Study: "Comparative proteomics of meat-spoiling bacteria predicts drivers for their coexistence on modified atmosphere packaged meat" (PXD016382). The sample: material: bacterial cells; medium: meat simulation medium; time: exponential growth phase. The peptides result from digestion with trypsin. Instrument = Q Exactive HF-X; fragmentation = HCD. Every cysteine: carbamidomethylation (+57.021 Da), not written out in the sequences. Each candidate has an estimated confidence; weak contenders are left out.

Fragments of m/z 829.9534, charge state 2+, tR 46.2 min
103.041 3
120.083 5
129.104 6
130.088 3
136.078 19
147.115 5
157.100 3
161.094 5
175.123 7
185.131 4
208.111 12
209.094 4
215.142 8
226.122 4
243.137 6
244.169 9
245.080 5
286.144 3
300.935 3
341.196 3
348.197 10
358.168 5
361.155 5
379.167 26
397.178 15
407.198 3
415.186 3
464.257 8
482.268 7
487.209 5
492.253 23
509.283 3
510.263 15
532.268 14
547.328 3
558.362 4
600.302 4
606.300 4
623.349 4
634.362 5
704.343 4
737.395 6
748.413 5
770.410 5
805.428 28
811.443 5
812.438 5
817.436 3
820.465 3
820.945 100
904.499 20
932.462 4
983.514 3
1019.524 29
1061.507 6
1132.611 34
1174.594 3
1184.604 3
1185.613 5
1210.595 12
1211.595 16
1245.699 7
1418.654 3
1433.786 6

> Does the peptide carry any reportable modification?
Modifications to report: none.

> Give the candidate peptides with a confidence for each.
#1 QPSTILDVGNSGTTIR (prob. 99%)

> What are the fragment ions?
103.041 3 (?)
120.083 5 (?)
129.104 6 (VG-CO internal)
130.088 3 (?)
136.078 19 (?)
147.115 5 (?)
157.100 3 (VG internal)
161.094 5 (?)
175.123 7 (y(1))
185.131 4 (?)
208.111 12 (b(2)-H2O)
209.094 4 (b(2)-NH3)
215.142 8 (TI internal)
226.122 4 (b(2))
243.137 6 (?)
244.169 9 (?)
245.080 5 (?)
286.144 3 (PST internal)
300.935 3 (?)
341.196 3 (?)
348.197 10 (?)
358.168 5 (?)
361.155 5 (?)
379.167 26 (?)
397.178 15 (b(4)-NH3)
407.198 3 (?)
415.186 3 (?)
464.257 8 (?)
482.268 7 (?)
487.209 5 (?)
492.253 23 (?)
509.283 3 (b(5)-H2O)
510.263 15 (y(10)++)
532.268 14 (?)
547.328 3 (y(5))
558.362 4 (?)
600.302 4 (?)
606.300 4 (?)
623.349 4 (y(12)++)
634.362 5 (y(6))
704.343 4 (?)
737.395 6 (b(7)-H2O)
748.413 5 (y(7))
770.410 5 (?)
805.428 28 (y(8))
811.443 5 (?)
812.438 5 (?)
817.436 3 (?)
820.465 3 (?)
820.945 100 (p-H2O++)
904.499 20 (y(9))
932.462 4 (?)
983.514 3 (?)
1019.524 29 (y(10))
1061.507 6 (?)
1132.611 34 (y(11))
1174.594 3 (?)
1184.604 3 (?)
1185.613 5 (?)
1210.595 12 (?)
1211.595 16 (?)
1245.699 7 (y(12))
1418.654 3 (?)
1433.786 6 (y(14))
Probably co-isolated: IEDELEDLAEYHGK/2 at m/z 830.90, with 147.12 = y(1), 243.14 = b(2), 341.20 = y(3), 358.17 = b(3), 487.21 = b(4), 704.34 = y(6), 817.44 = y(7), 932.46 = y(8), 1061.51 = y(9), 1174.59 = y(10)